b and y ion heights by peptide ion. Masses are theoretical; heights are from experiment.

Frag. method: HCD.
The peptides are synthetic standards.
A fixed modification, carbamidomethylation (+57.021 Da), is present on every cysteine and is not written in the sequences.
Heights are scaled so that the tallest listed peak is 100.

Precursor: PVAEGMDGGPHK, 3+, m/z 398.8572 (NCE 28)
147.113; 19% y1
191.116; 5% y3(2+)
197.128; 38% b2
219.627; 6% y4(2+)
248.137; 47% y5(2+)
268.166; 19% b3
284.172; 5% y2
305.651; 23% y6(2+)
381.224; 16% y3
397.208; 16% b4
399.682; 19% y8(2+)
438.246; 15% y4
454.230; 66% b5
464.203; 17% y9(2+)
495.267; 86% y5
499.722; 43% y10(2+)
549.256; 18% y11(2+)
585.270; 14% b6
610.294; 100% y6
741.335; 7% y7
798.356; 50% y8
927.399; 15% y9
998.436; 6% y10

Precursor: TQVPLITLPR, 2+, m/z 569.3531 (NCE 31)
175.119; 1% y1
230.114; 69% b2
272.172; 2% y2
329.182; 13% b3
385.256; 1% y3
405.266; 11% y7(2+)
426.235; 1% b4
454.800; 2% y8(2+)
486.303; 6% y4
599.388; 7% y5
652.403; 1% b6
712.472; 4% y6
809.524; 100% y7
908.593; 19% y8

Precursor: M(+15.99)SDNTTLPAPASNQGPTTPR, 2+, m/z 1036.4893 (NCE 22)
272.172; 7% y2
373.219; 1% y3
464.145; 1% b4
565.192; 4% b5
571.320; 2% y5
628.341; 4% y6
647.331; 1% y13(2+)
666.240; 3% b6
756.400; 1% y7
779.324; 21% b7
870.443; 1% y8
947.414; 8% b9
957.475; 4% y9
1028.512; 2% y10
1115.504; 2% b11
1125.565; 26% y11
1196.602; 3% y12
1293.655; 100% y13
1406.739; 11% y14
1444.637; 2% b14
1501.659; 1% b15
1507.786; 5% y15
1608.834; 2% y16
1800.807; 2% b18

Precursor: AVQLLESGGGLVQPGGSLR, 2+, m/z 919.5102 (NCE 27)
171.113; 4% b2
175.119; 4% y1
288.203; 2% y2
299.171; 34% b3
375.235; 2% y3
412.255; 32% b4
432.257; 2% y4
489.278; 3% y5
525.340; 17% b5
586.331; 100% y6
592.823; 1% y13(2+)
654.382; 14% b6
657.344; 1% y14(2+)
713.886; 1% y15(2+)
714.389; 44% y7
741.414; 8% b7
770.428; 2% y16(2+)
798.436; 3% b8
813.458; 23% y8
834.457; 3% y17(2+)
855.457; 6% b9
912.479; 12% b10
926.542; 7% y9
983.563; 15% y10
1025.563; 13% b11
1040.585; 22% y11
1097.606; 39% y12
1124.631; 13% b12
1184.638; 48% y13
1252.690; 6% b13
1313.681; 47% y14
1426.765; 20% y15
1539.849; 7% y16

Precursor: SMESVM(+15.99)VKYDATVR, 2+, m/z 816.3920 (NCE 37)
175.119; 48% y1
219.080; 52% b2
348.122; 25% b3
446.272; 90% y4
561.299; 26% y5
724.362; 80% y6
852.457; 100% y7
951.526; 55% y8
1098.561; 8% y9

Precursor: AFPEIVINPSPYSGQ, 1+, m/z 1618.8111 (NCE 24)
445.208; 2% b4
551.246; 17% y5
558.292; 4% b5
638.278; 3% y6
657.361; 14% b6
735.331; 100% y7
770.445; 18% b7
849.374; 85% y8
884.488; 26% b8
962.458; 25% y9
981.540; 4% b9
1061.526; 14% y10
1068.572; 27% b10
1174.610; 5% y11
1328.688; 7% b12
1400.706; 37% y13
1415.721; 8% b13
1472.742; 9% b14